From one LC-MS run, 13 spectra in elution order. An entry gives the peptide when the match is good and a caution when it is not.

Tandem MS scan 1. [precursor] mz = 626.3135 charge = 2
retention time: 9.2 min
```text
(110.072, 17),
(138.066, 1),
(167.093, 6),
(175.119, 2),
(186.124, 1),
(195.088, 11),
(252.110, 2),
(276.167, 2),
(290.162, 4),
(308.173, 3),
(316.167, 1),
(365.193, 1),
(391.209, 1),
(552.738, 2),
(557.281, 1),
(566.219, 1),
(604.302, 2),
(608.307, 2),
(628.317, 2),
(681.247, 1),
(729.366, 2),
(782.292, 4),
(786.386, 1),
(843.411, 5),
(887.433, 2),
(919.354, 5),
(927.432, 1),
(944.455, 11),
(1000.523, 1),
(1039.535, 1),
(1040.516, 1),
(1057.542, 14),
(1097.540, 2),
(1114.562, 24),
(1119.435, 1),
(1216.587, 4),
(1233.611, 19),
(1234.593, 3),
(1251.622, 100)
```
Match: HGLTNTASH[+57.0215]TR
Posterior probability: 75%
Matched peaks: H immonium at 110.072, a2 at 167.093, y1 at 175.119, b2 at 195.088, y2 at 276.167, b3-H2O at 290.162, b3 at 308.173, b4-H2O at 391.209, y4 at 557.281, y5 at 628.317, y6 at 729.366, y7 at 843.411, y8-NH3 at 927.432, y8 at 944.455, y9-H2O at 1039.535, y9-NH3 at 1040.516, y9 at 1057.542, y10-NH3 at 1097.540, y10 at 1114.562, precursor at 1251.622

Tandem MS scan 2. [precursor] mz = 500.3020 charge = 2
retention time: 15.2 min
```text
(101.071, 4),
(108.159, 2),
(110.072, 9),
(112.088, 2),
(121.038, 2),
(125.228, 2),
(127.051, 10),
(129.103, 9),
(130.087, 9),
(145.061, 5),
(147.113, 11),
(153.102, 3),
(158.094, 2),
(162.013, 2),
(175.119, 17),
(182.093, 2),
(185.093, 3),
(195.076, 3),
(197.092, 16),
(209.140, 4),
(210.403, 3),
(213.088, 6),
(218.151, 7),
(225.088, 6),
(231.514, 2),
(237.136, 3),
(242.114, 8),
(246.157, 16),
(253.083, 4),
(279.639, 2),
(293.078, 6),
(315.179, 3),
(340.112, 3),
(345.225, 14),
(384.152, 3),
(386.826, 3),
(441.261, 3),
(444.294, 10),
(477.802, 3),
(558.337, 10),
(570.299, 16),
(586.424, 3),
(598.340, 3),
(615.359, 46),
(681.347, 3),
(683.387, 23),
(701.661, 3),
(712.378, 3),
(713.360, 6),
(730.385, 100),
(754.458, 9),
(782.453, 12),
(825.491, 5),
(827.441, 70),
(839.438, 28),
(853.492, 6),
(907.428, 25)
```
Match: no confident match

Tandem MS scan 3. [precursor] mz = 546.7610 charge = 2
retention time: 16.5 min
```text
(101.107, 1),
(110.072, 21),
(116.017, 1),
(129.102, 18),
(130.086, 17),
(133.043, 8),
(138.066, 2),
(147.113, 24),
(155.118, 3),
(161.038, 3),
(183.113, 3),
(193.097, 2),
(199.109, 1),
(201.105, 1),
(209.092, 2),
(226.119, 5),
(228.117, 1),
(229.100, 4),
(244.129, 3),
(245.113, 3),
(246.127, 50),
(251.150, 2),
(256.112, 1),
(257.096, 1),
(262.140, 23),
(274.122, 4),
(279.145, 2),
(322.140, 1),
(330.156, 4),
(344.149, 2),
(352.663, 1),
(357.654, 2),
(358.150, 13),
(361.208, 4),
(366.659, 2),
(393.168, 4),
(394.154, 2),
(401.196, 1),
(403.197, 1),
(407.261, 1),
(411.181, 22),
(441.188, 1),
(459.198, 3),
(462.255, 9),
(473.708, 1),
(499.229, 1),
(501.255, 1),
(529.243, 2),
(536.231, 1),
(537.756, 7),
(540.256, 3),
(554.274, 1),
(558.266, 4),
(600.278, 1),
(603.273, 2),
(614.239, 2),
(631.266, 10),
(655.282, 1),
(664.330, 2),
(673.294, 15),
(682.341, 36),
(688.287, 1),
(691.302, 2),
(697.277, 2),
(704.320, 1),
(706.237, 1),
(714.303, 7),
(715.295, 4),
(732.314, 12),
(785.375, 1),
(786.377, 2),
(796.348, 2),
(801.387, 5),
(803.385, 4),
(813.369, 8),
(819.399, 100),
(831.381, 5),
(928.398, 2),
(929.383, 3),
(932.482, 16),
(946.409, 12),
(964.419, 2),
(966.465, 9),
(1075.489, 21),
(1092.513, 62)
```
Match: unknown

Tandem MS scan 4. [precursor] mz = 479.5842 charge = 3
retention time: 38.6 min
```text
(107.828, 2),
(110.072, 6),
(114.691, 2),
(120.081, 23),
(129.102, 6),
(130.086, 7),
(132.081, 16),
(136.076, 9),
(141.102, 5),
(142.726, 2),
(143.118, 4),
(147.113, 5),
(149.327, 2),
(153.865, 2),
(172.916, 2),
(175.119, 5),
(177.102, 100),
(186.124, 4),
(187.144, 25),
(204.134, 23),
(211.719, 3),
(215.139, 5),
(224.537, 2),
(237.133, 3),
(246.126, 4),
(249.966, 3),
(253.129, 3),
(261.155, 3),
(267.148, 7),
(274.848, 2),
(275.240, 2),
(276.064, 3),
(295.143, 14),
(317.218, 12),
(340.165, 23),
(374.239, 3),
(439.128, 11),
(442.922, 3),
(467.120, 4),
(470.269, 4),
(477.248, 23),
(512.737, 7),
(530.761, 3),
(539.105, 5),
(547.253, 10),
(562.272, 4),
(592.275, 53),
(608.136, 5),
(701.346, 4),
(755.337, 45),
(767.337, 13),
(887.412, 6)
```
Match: TLVVHADPDD[+57.0215]LGK
Posterior probability: 35%
Also possible: TLVVHADPD[+57.0215]DLGK (35%)
These differ only in where the modification sits.
Matched peaks, taking the likeliest candidate: H immonium at 110.072, y1-H2O at 129.102, y1-NH3 at 130.086, y1 at 147.113, y2-H2O at 186.124, a2 at 187.144, y2 at 204.134, b2 at 215.139, y3 at 317.218, y9 2+ at 512.737, y10 2+ at 562.272, y6 at 701.346, y8 at 887.412

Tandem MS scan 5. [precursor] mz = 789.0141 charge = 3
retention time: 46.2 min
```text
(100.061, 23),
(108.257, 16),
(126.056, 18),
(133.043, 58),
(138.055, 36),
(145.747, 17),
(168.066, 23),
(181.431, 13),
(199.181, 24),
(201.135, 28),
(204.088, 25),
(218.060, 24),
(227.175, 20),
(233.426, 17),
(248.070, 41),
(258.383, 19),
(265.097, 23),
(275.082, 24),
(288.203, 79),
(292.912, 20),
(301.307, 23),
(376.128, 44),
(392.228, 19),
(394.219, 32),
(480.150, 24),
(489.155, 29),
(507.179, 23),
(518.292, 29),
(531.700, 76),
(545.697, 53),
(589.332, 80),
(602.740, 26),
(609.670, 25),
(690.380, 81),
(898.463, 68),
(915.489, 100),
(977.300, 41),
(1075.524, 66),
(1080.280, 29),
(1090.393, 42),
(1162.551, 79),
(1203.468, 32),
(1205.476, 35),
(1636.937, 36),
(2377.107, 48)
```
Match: C[+57.0215]GGC[+57.0215]C[+57.0215]TH[+57.0215]SLLSC[+57.0215]QPTATEIR
Posterior probability: 45%
Also possible: [+57.0215]-C[+57.0215]GGC[+57.0215]C[+57.0215]THSLLSC[+57.0215]QPTATEIR (30%)
These differ only in where the modification sits.
Matched peaks, taking the likeliest candidate: a1 at 133.043, LL-CO internal at 199.181, b2 at 218.060, LL internal at 227.175, SC[+57.0215] internal at 248.070, b3 at 275.082, y2 at 288.203, SC[+57.0215]Q internal at 376.128, y7 2+ at 394.219, b8-H2O 2+ at 480.150, b8 2+ at 489.155, y4 at 518.292, b9 2+ at 545.697, y5 at 589.332, y6 at 690.380, y8-NH3 at 898.463, y8 at 915.489, b8 at 977.300, y9 at 1075.524, b9 at 1090.393, y10 at 1162.551, b10 at 1203.468

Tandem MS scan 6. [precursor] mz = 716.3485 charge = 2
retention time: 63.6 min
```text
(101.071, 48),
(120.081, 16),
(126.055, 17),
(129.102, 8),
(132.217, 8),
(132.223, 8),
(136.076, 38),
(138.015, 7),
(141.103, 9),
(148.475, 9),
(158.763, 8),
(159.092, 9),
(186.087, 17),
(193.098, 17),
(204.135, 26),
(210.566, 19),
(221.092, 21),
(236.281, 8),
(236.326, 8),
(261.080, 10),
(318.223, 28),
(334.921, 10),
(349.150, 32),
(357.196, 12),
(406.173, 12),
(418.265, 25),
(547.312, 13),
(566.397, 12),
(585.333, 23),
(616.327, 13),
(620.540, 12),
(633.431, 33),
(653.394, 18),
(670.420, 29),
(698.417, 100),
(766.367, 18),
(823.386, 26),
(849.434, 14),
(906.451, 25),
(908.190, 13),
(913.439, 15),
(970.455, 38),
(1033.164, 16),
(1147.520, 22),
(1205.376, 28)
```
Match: unknown

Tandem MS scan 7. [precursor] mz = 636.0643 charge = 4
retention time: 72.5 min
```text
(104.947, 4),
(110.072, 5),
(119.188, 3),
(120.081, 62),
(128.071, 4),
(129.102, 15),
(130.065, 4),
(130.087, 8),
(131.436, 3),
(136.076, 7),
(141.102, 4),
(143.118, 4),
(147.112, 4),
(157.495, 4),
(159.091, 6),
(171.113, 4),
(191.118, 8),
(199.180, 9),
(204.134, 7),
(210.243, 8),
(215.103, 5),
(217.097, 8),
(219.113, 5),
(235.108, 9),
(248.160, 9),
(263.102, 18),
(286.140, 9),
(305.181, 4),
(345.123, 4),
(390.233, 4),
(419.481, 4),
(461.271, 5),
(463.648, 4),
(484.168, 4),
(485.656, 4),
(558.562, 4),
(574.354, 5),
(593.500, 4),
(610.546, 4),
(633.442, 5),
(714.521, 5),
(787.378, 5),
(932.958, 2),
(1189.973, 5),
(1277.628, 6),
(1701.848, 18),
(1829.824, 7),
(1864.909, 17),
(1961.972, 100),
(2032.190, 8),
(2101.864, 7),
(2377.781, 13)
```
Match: FDVAFPYGEKH[+57.0215]EQYAQIAAATK
Posterior probability: 15%
Also possible: FDVAFPYGEK[+57.0215]HEQYAQIAAATK (10%); FDVAFPYGEKHE[+57.0215]QYAQIAAATK (10%); FDVAFPYGE[+57.0215]KHEQYAQIAAATK (5%)
These differ only in where the modification sits.
Matched peaks, taking the likeliest candidate: H immonium at 110.072, F immonium at 120.081, y1-H2O at 129.102, y1-NH3 at 130.087, Y immonium at 136.076, VA-CO internal at 143.118, y1 at 147.112, VA internal at 171.113, AF-CO internal at 191.118, DV internal at 215.103, AF internal at 219.113, a2 at 235.108, y2 at 248.160, b2 at 263.102, DVA internal at 286.140, y4 at 390.233, y5 at 461.271, y6 at 574.354, y16 2+ at 932.958, y15 at 1701.848, y16 at 1864.909, y17 at 1961.972

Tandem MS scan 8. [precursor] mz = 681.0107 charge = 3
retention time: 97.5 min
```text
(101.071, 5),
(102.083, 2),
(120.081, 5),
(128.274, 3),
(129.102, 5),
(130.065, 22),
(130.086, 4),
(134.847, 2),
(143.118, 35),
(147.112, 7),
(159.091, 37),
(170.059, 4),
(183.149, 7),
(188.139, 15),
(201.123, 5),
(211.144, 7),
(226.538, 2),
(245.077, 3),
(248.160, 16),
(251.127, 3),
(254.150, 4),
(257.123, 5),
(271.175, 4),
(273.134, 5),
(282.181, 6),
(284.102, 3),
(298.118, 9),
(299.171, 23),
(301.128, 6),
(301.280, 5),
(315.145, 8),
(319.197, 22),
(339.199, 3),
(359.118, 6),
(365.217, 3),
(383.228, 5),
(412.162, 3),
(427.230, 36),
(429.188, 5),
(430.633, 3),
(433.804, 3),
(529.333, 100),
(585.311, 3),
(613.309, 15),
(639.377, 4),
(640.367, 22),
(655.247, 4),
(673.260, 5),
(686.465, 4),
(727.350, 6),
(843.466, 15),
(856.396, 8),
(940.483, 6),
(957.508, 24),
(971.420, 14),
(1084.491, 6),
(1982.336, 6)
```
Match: [+57.0215]-LQQWNEDLNWQPIATK
Posterior probability: 75%
Matched peaks: Q immonium at 101.071, y1-H2O at 129.102, y1-NH3 at 130.086, a1 at 143.118, y1 at 147.112, W immonium at 159.091, PI-CO internal at 183.149, PI internal at 211.144, ED internal at 245.077, y2 at 248.160, QQ internal at 257.123, a2 at 271.175, WN-CO internal at 273.134, PIA internal at 282.181, b2 at 299.171, WN internal at 301.128, QW internal at 315.145, y3 at 319.197, QPI internal at 339.199, NED internal at 359.118, PIAT internal at 383.228, b3 at 427.230, QWN internal at 429.188, y5 at 529.333, a4 at 585.311, b4 at 613.309, y6-H2O at 639.377, y6-NH3 at 640.367, b5 at 727.350, y7 at 843.466, b6 at 856.396, y8-NH3 at 940.483, y8 at 957.508, b7 at 971.420

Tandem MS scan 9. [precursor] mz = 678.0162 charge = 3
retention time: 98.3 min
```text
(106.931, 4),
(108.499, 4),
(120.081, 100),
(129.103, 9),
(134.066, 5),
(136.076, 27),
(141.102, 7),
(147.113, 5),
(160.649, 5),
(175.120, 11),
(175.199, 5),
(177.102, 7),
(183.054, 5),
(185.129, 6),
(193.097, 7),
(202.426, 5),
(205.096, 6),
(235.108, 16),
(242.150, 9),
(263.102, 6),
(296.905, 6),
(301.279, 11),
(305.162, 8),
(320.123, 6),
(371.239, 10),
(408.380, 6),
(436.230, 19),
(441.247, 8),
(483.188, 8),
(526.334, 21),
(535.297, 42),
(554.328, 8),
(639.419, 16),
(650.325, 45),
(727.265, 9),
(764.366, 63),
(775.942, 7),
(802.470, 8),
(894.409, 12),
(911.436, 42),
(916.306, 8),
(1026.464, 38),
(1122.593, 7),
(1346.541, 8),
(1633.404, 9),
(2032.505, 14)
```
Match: IQK[+57.0215]VIYGFDFNDVNFR
Posterior probability: 60%
Also possible: [+57.0215]-IQKVIYGFDFNDVNFR (10%)
These differ only in where the modification sits.
Matched peaks, taking the likeliest candidate: F immonium at 120.081, Y immonium at 136.076, y1 at 175.120, GF-CO internal at 177.102, GF internal at 205.096, FD-CO internal at 235.108, b2 at 242.150, FD internal at 263.102, y2-NH3 at 305.162, GFD internal at 320.123, y3 at 436.230, YGFD internal at 483.188, b4 at 526.334, y4 at 535.297, b5 at 639.419, y5 at 650.325, y6 at 764.366, y7-NH3 at 894.409, y7 at 911.436, y8 at 1026.464

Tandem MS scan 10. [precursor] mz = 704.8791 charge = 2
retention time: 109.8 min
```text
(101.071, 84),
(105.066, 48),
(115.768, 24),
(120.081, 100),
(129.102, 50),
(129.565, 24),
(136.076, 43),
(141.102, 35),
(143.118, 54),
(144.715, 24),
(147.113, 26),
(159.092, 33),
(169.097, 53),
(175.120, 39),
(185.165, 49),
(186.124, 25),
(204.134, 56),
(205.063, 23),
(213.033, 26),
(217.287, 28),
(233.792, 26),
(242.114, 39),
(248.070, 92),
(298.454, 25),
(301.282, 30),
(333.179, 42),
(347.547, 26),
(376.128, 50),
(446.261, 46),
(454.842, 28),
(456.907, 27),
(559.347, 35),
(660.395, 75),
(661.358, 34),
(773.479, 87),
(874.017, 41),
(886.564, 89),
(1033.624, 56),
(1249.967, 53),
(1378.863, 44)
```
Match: SC[+57.0215]QFLITLLE[+57.0215]K
Posterior probability: 65%
Also possible: SC[+57.0215]QFLITLLEK[+57.0215] (10%)
These differ only in where the modification sits.
Matched peaks, taking the likeliest candidate: Q immonium at 101.071, F immonium at 120.081, y1-H2O at 129.102, y1 at 147.113, b2 at 248.070, y2 at 333.179, b3 at 376.128, y3 at 446.261, y4 at 559.347, y5 at 660.395, y10 2+ at 661.358, y6 at 773.479, y7 at 886.564, y8 at 1033.624

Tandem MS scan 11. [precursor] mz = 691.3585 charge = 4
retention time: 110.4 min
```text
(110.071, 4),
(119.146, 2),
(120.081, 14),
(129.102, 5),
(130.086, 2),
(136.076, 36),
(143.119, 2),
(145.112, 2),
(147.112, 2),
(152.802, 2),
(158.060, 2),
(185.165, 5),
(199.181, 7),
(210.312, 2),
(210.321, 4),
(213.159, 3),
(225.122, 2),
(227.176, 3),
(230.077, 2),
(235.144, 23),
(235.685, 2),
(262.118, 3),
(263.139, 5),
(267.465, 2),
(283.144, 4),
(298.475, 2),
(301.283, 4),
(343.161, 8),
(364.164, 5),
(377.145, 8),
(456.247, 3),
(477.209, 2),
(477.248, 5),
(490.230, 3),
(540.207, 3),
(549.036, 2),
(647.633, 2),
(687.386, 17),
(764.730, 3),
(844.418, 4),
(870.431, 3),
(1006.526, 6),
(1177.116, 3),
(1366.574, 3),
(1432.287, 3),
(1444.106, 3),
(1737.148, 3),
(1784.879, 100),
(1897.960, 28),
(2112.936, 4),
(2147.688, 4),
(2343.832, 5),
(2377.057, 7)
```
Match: VYFNDIIIPKC[+57.0215]FELEH[+57.0215]PIIGC[+57.0215]K
Posterior probability: 15%
Also possible: VYFNDIIIPK[+57.0215]C[+57.0215]FELEHPIIGC[+57.0215]K (10%); VYFNDIIIPKC[+57.0215]FELE[+57.0215]HPIIGC[+57.0215]K (10%); VYFNDIIIPKC[+57.0215]FE[+57.0215]LEHPIIGC[+57.0215]K (5%)
These differ only in where the modification sits.
Matched peaks, taking the likeliest candidate: H immonium at 110.071, F immonium at 120.081, y1-H2O at 129.102, y1-NH3 at 130.086, Y immonium at 136.076, y1 at 147.112, II-CO internal at 199.181, II internal at 227.176, ND internal at 230.077, a2 at 235.144, FN internal at 262.118, b2 at 263.139, NDI internal at 343.161, y3 at 364.164, FND internal at 377.145, NDII internal at 456.247, y4 at 477.248, FNDI internal at 490.230, YFND internal at 540.207, y6 at 687.386, y13 2+ at 844.418, y14 at 1784.879, y15 at 1897.960

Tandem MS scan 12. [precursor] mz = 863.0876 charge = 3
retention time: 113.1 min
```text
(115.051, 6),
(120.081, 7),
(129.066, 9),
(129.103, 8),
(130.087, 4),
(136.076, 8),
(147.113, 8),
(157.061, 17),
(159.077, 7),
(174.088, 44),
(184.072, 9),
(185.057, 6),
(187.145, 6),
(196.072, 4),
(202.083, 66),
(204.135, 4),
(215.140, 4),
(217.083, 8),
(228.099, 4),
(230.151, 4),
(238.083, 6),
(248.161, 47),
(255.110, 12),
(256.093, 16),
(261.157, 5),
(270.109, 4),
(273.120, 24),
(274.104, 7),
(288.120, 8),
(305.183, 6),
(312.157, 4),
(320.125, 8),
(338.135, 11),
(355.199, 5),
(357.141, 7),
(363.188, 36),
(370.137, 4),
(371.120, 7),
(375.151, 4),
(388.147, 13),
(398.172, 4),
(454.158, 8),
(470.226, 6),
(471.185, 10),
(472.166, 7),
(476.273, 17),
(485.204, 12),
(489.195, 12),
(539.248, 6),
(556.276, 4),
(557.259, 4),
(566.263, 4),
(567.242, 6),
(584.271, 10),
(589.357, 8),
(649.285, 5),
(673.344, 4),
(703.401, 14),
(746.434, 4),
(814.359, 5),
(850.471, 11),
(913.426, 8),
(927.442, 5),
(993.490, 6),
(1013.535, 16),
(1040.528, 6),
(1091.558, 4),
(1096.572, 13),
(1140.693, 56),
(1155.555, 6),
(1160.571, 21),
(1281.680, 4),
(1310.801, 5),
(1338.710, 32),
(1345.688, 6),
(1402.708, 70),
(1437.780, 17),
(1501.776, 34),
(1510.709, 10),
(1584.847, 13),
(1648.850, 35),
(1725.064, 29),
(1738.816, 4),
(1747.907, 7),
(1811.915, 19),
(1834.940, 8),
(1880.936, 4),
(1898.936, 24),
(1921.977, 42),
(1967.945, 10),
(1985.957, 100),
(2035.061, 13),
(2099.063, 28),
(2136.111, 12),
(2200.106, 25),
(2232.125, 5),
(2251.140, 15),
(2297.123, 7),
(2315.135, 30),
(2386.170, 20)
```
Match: NSADTISSYFVGK[+57.0215]M[+15.9949]YFNLIDTK
Posterior probability: 90%
Theoretical neutral mass: 2586.2312 Da; Precursor mass error: +3.8 ppm; Cleavages seen: 20 of 21; Order not shown by the fragments: N1-S2
Matched peaks: F immonium at 120.081, y1-H2O at 129.103, y1-NH3 at 130.087, Y immonium at 136.076, y1 at 147.113, SA internal at 159.077, a2 at 174.088, b2-H2O at 184.072, b2-NH3 at 185.057, TI-CO internal at 187.145, b2 at 202.083, TI internal at 215.140, DT internal at 217.083, y2-H2O at 230.151, y2 at 248.161, b3-H2O at 255.110, b3-NH3 at 256.093, ADT-H2O internal at 270.109, b3 at 273.120, SAD internal at 274.104, ADT internal at 288.120, SSY-H2O internal at 320.125, SSY internal at 338.135, y3 at 363.188, b4-H2O at 370.137, b4-NH3 at 371.120, SADT internal at 375.151, b4 at 388.147, SYF internal at 398.172, b5-H2O at 471.185, b5-NH3 at 472.166, y4 at 476.273, SSYF internal at 485.204, b5 at 489.195, b6-H2O at 584.271, y5 at 589.357, y10 2+ at 673.344, y6 at 703.401, y7 at 850.471, y16 2+ at 993.490, y8 at 1013.535, y18-H2O 2+ at 1091.558, y9-CH4SO at 1096.572, y9 at 1160.571, y10-CH4SO at 1281.680, y11-CH4SO at 1338.710, y10 at 1345.688, y11 at 1402.708, y12-CH4SO at 1437.780, y12 at 1501.776, y13-CH4SO at 1584.847, y13 at 1648.850, y14-CH4SO at 1747.907, y14 at 1811.915, y15-CH4SO at 1834.940, y15-H2O at 1880.936, y15 at 1898.936, y16-CH4SO at 1921.977, y16 at 1985.957, y17-CH4SO at 2035.061, y17 at 2099.063, y18-CH4SO at 2136.111, y18 at 2200.106, y19-CH4SO at 2251.140, y19-H2O at 2297.123, y19 at 2315.135, y20 at 2386.170

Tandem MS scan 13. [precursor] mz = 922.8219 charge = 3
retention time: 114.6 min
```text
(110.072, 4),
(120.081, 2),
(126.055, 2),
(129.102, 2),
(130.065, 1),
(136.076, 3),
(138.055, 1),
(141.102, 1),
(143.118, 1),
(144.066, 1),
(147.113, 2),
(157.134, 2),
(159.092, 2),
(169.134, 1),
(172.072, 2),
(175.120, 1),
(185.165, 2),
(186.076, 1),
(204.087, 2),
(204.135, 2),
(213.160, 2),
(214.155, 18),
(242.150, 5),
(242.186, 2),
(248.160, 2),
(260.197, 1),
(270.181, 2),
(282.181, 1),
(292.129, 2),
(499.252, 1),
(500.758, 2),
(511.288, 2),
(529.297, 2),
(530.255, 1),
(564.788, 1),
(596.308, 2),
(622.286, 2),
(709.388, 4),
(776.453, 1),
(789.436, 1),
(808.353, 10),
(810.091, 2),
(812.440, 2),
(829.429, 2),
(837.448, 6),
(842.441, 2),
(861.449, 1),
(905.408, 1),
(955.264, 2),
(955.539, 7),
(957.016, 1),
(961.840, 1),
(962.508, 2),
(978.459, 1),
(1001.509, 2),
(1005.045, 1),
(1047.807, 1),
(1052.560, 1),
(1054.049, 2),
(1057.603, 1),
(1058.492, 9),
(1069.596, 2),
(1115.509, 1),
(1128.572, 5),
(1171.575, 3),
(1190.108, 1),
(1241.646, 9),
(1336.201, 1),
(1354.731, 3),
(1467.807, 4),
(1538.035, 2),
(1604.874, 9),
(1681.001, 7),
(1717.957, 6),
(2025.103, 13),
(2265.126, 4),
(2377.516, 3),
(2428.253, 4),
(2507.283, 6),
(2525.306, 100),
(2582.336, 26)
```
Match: [+57.0215]-AIPPSSNIIQYQILLHIGESDC[+57.0215]LK
Posterior probability: 35%
Matched peaks: H immonium at 110.072, y1-H2O at 129.102, Y immonium at 136.076, y1 at 147.113, a2 at 214.155, b2 at 242.150, y2-H2O at 242.186, y2 at 260.197, QY internal at 292.129, PSSNI internal at 499.252, y5 at 622.286, y7 at 808.353, y21 3+ at 810.091, b8 at 837.448, y22 3+ at 842.441, y9 at 1058.492, y10 at 1171.575, b11 at 1241.646, y21 at 2428.253, y22 at 2525.306

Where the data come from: Source species: Apis mellifera. Sample details: material: crude venom. Cleavage enzyme: trypsin. Mass spectrometer: Q Exactive HF-X.